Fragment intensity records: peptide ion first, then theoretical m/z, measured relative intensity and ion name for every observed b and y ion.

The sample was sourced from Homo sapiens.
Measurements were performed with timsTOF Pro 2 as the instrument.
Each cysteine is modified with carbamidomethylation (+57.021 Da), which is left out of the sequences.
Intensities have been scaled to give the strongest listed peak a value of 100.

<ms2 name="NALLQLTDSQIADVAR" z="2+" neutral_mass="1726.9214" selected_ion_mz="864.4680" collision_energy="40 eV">
<peaks>
<peak moz="246.156" rel_int="25" annotation="y2"/>
<peak moz="299.171" rel_int="41" annotation="b3"/>
<peak moz="345.224" rel_int="66" annotation="y3"/>
<peak moz="412.255" rel_int="91" annotation="b4"/>
<peak moz="460.251" rel_int="75" annotation="y4"/>
<peak moz="531.289" rel_int="100" annotation="y5"/>
<peak moz="540.314" rel_int="50" annotation="b5"/>
<peak moz="644.373" rel_int="29" annotation="y6"/>
<peak moz="653.398" rel_int="12" annotation="b6"/>
<peak moz="754.446" rel_int="42" annotation="b7"/>
<peak moz="772.431" rel_int="24" annotation="y7"/>
<peak moz="859.463" rel_int="48" annotation="y8"/>
<peak moz="974.490" rel_int="52" annotation="y9"/>
<peak moz="1075.538" rel_int="37" annotation="y10"/>
<peak moz="1084.563" rel_int="38" annotation="b10"/>
<peak moz="1188.622" rel_int="44" annotation="y11"/>
<peak moz="1316.680" rel_int="24" annotation="y12"/>
<peak moz="1429.765" rel_int="11" annotation="y13"/>
<peak moz="1482.780" rel_int="10" annotation="b14"/>
<peak moz="1542.849" rel_int="9" annotation="y14"/>
</peaks>
</ms2>

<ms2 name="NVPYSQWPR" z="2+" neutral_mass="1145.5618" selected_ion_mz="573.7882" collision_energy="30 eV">
<peaks>
<peak moz="272.172" rel_int="11" annotation="y2"/>
<peak moz="458.251" rel_int="34" annotation="y3"/>
<peak moz="561.267" rel_int="21" annotation="b5"/>
<peak moz="586.310" rel_int="21" annotation="y4"/>
<peak moz="673.342" rel_int="100" annotation="y5"/>
<peak moz="836.405" rel_int="34" annotation="y6"/>
<peak moz="933.458" rel_int="89" annotation="y7"/>
</peaks>
</ms2>

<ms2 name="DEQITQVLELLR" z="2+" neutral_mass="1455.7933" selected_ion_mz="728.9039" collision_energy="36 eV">
<peaks>
<peak moz="288.203" rel_int="56" annotation="y2"/>
<peak moz="373.135" rel_int="69" annotation="b3"/>
<peak moz="401.287" rel_int="50" annotation="y3"/>
<peak moz="486.219" rel_int="82" annotation="b4"/>
<peak moz="530.330" rel_int="100" annotation="y4"/>
<peak moz="587.267" rel_int="33" annotation="b5"/>
<peak moz="643.414" rel_int="47" annotation="y5"/>
<peak moz="742.482" rel_int="42" annotation="y6"/>
<peak moz="870.541" rel_int="15" annotation="y7"/>
<peak moz="971.588" rel_int="56" annotation="y8"/>
<peak moz="1084.672" rel_int="14" annotation="y9"/>
<peak moz="1212.731" rel_int="67" annotation="y10"/>
</peaks>
</ms2>

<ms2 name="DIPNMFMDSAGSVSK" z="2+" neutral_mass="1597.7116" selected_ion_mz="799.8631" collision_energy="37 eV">
<peaks>
<peak moz="234.145" rel_int="35" annotation="y2"/>
<peak moz="333.213" rel_int="27" annotation="y3"/>
<peak moz="420.245" rel_int="13" annotation="y4"/>
<peak moz="440.214" rel_int="32" annotation="b4"/>
<peak moz="477.267" rel_int="27" annotation="y5"/>
<peak moz="548.304" rel_int="56" annotation="y6"/>
<peak moz="571.254" rel_int="72" annotation="b5"/>
<peak moz="635.336" rel_int="26" annotation="y7"/>
<peak moz="718.323" rel_int="11" annotation="b6"/>
<peak moz="750.363" rel_int="59" annotation="y8"/>
<peak moz="881.403" rel_int="53" annotation="y9"/>
<peak moz="1028.472" rel_int="100" annotation="y10"/>
<peak moz="1159.512" rel_int="27" annotation="y11"/>
<peak moz="1266.513" rel_int="44" annotation="b12"/>
<peak moz="1273.555" rel_int="27" annotation="y12"/>
<peak moz="1365.581" rel_int="22" annotation="b13"/>
<peak moz="1370.608" rel_int="43" annotation="y13"/>
</peaks>
</ms2>

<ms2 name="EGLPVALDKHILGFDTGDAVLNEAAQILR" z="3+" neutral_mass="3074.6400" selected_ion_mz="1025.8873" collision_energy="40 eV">
<peaks>
<peak moz="288.203" rel_int="25" annotation="y2"/>
<peak moz="300.155" rel_int="13" annotation="b3"/>
<peak moz="397.208" rel_int="27" annotation="b4"/>
<peak moz="401.287" rel_int="32" annotation="y3"/>
<peak moz="496.277" rel_int="58" annotation="b5"/>
<peak moz="529.346" rel_int="23" annotation="y4"/>
<peak moz="567.314" rel_int="21" annotation="b6"/>
<peak moz="587.335" rel_int="12" annotation="b11^2"/>
<peak moz="600.383" rel_int="54" annotation="y5"/>
<peak moz="643.877" rel_int="71" annotation="b12^2"/>
<peak moz="671.420" rel_int="10" annotation="y6"/>
<peak moz="672.388" rel_int="20" annotation="b13^2"/>
<peak moz="685.375" rel_int="22" annotation="y13^2"/>
<peak moz="745.922" rel_int="30" annotation="b14^2"/>
<peak moz="795.425" rel_int="24" annotation="b8"/>
<peak moz="800.462" rel_int="42" annotation="y7"/>
<peak moz="803.435" rel_int="61" annotation="b15^2"/>
<peak moz="882.470" rel_int="21" annotation="b17^2"/>
<peak moz="914.505" rel_int="55" annotation="y8"/>
<peak moz="939.983" rel_int="70" annotation="b18^2"/>
<peak moz="952.000" rel_int="38" annotation="y18^2"/>
<peak moz="975.502" rel_int="100" annotation="b19^2"/>
<peak moz="1025.036" rel_int="58" annotation="b20^2"/>
<peak moz="1027.589" rel_int="44" annotation="y9"/>
<peak moz="1060.579" rel_int="21" annotation="b10"/>
<peak moz="1081.578" rel_int="42" annotation="b21^2"/>
<peak moz="1126.658" rel_int="47" annotation="y10"/>
<peak moz="1138.600" rel_int="21" annotation="b22^2"/>
<peak moz="1141.119" rel_int="28" annotation="y21^2"/>
<peak moz="1173.663" rel_int="11" annotation="b11"/>
<peak moz="1197.695" rel_int="55" annotation="y11"/>
<peak moz="1203.121" rel_int="14" annotation="b23^2"/>
<peak moz="1238.640" rel_int="24" annotation="b24^2"/>
<peak moz="1255.174" rel_int="21" annotation="y23^2"/>
<peak moz="1286.747" rel_int="11" annotation="b12"/>
<peak moz="1290.693" rel_int="63" annotation="y24^2"/>
<peak moz="1312.722" rel_int="10" annotation="y12"/>
<peak moz="1338.187" rel_int="35" annotation="b26^2"/>
<peak moz="1369.743" rel_int="10" annotation="y13"/>
<peak moz="1388.753" rel_int="12" annotation="y26^2"/>
<peak moz="1394.729" rel_int="25" annotation="b27^2"/>
</peaks>
</ms2>

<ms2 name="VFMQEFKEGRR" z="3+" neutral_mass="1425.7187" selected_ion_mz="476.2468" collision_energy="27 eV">
<peaks>
<peak moz="247.144" rel_int="24" annotation="b2"/>
<peak moz="388.242" rel_int="12" annotation="y3"/>
<peak moz="396.727" rel_int="15" annotation="y6^2"/>
<peak moz="461.249" rel_int="24" annotation="y7^2"/>
<peak moz="517.284" rel_int="26" annotation="y4"/>
<peak moz="520.250" rel_int="20" annotation="b8^2"/>
<peak moz="525.278" rel_int="32" annotation="y8^2"/>
<peak moz="590.798" rel_int="100" annotation="y9^2"/>
<peak moz="664.332" rel_int="79" annotation="y10^2"/>
<peak moz="792.448" rel_int="11" annotation="y6"/>
</peaks>
</ms2>

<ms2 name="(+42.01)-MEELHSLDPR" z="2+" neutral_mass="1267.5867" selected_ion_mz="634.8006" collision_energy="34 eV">
<peaks>
<peak moz="272.172" rel_int="75" annotation="y2"/>
<peak moz="303.101" rel_int="35" annotation="b2"/>
<peak moz="432.144" rel_int="100" annotation="b3"/>
<peak moz="545.228" rel_int="11" annotation="b4"/>
<peak moz="587.315" rel_int="48" annotation="y5"/>
<peak moz="682.286" rel_int="24" annotation="b5"/>
<peak moz="724.374" rel_int="11" annotation="y6"/>
<peak moz="769.319" rel_int="12" annotation="b6"/>
<peak moz="837.458" rel_int="24" annotation="y7"/>
<peak moz="997.430" rel_int="72" annotation="b8"/>
</peaks>
</ms2>

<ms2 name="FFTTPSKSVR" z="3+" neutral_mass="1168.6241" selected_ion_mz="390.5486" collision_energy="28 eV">
<peaks>
<peak moz="274.187" rel_int="18" annotation="y2"/>
<peak moz="337.203" rel_int="73" annotation="y6^2"/>
<peak moz="361.219" rel_int="78" annotation="y3"/>
<peak moz="387.727" rel_int="45" annotation="y7^2"/>
<peak moz="438.251" rel_int="34" annotation="y8^2"/>
<peak moz="489.314" rel_int="29" annotation="y4"/>
<peak moz="576.346" rel_int="75" annotation="y5"/>
<peak moz="673.399" rel_int="100" annotation="y6"/>
<peak moz="774.447" rel_int="47" annotation="y7"/>
<peak moz="875.495" rel_int="7" annotation="y8"/>
</peaks>
</ms2>

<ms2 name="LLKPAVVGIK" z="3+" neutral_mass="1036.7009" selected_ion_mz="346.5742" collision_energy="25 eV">
<peaks>
<peak moz="317.218" rel_int="34" annotation="y3"/>
<peak moz="416.287" rel_int="68" annotation="y4"/>
<peak moz="586.392" rel_int="55" annotation="y6"/>
<peak moz="622.429" rel_int="34" annotation="b6"/>
<peak moz="683.445" rel_int="63" annotation="y7"/>
<peak moz="811.540" rel_int="100" annotation="y8"/>
</peaks>
</ms2>

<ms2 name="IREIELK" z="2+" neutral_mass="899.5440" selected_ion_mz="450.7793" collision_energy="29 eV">
<peaks>
<peak moz="260.197" rel_int="26" annotation="y2"/>
<peak moz="270.192" rel_int="7" annotation="b2"/>
<peak moz="389.239" rel_int="21" annotation="y3"/>
<peak moz="399.235" rel_int="29" annotation="b3"/>
<peak moz="502.324" rel_int="45" annotation="y4"/>
<peak moz="512.319" rel_int="56" annotation="b4"/>
<peak moz="631.366" rel_int="23" annotation="y5"/>
<peak moz="641.362" rel_int="100" annotation="b5"/>
<peak moz="754.446" rel_int="32" annotation="b6"/>
</peaks>
</ms2>

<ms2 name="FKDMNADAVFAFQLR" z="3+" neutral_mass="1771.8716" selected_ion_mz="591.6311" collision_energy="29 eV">
<peaks>
<peak moz="416.262" rel_int="81" annotation="y3"/>
<peak moz="563.330" rel_int="95" annotation="y4"/>
<peak moz="634.367" rel_int="88" annotation="y5"/>
<peak moz="636.281" rel_int="100" annotation="b5"/>
<peak moz="781.436" rel_int="47" annotation="y6"/>
<peak moz="880.504" rel_int="60" annotation="y7"/>
</peaks>
</ms2>

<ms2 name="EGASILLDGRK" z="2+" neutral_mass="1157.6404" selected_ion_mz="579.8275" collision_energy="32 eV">
<peaks>
<peak moz="360.235" rel_int="86" annotation="y3"/>
<peak moz="475.262" rel_int="26" annotation="y4"/>
<peak moz="588.346" rel_int="100" annotation="y5"/>
<peak moz="701.430" rel_int="67" annotation="y6"/>
<peak moz="814.515" rel_int="44" annotation="y7"/>
<peak moz="901.547" rel_int="28" annotation="y8"/>
<peak moz="1029.605" rel_int="15" annotation="y10"/>
</peaks>
</ms2>

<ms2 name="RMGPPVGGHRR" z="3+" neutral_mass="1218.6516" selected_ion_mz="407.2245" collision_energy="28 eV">
<peaks>
<peak moz="175.119" rel_int="10" annotation="y1"/>
<peak moz="288.149" rel_int="9" annotation="b2"/>
<peak moz="345.170" rel_int="100" annotation="b3"/>
<peak moz="389.725" rel_int="19" annotation="y7^2"/>
<peak moz="438.252" rel_int="5" annotation="y8^2"/>
<peak moz="442.223" rel_int="15" annotation="b4"/>
<peak moz="466.762" rel_int="15" annotation="y9^2"/>
<peak moz="468.279" rel_int="10" annotation="y3"/>
<peak moz="523.277" rel_int="5" annotation="b10^2"/>
<peak moz="525.300" rel_int="5" annotation="y4"/>
<peak moz="532.283" rel_int="17" annotation="y10^2"/>
<peak moz="539.276" rel_int="10" annotation="b5"/>
<peak moz="582.322" rel_int="57" annotation="y5"/>
<peak moz="638.344" rel_int="11" annotation="b6"/>
<peak moz="681.390" rel_int="24" annotation="y6"/>
<peak moz="778.443" rel_int="9" annotation="y7"/>
<peak moz="889.446" rel_int="10" annotation="b9"/>
<peak moz="932.517" rel_int="10" annotation="y9"/>
</peaks>
</ms2>